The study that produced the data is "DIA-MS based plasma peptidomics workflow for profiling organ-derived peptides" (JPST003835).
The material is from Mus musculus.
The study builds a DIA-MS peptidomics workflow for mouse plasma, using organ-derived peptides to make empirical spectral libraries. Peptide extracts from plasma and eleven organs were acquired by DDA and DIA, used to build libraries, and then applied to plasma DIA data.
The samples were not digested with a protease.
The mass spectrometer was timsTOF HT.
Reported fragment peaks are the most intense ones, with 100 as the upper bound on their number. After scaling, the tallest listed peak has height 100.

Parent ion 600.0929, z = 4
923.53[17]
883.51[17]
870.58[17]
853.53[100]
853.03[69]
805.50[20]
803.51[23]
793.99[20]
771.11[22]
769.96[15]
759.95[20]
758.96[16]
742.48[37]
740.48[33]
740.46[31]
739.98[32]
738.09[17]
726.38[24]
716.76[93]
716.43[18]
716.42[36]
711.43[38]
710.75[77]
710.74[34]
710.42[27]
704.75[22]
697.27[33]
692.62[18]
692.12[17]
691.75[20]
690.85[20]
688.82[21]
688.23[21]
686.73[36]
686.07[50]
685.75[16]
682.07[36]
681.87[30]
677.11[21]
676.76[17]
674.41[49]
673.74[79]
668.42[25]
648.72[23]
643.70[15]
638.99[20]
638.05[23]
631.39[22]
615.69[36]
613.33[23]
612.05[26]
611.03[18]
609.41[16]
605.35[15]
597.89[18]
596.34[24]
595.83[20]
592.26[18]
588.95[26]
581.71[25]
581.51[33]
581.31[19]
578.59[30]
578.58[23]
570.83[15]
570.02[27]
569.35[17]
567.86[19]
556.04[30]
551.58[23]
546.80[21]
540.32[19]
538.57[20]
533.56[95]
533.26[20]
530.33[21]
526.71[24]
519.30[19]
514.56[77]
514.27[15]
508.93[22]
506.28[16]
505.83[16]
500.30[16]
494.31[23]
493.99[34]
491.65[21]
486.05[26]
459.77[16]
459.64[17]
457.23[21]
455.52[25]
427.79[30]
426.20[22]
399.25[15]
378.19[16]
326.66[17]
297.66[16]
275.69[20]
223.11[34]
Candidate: SYQEGKPEPAKQALKKSKLPLG - probable, 90%
Modified residues: none; Calculated mass: 2396.3427 Da; Explained intensity: 17%; Cleavages seen: 6 of 21; Protein: Succinate dehydrogenase assembly factor 4, mitochondrial (Sdhaf4, Q8BTE0); Measured neutral mass: 2396.342 Da
Annotated peaks: 742.48 -> y7; 870.58 -> y8 +K; 739.98 -> y14^2; 853.03 -> y16^2 +PE; 673.74 -> y19^3 +EGK; 716.42 -> y20^3 +Q; 223.11 -> a2; 595.83 -> prec-17^4; 740.48 -> y14^2 isotope; 853.53 -> y16^2 isotope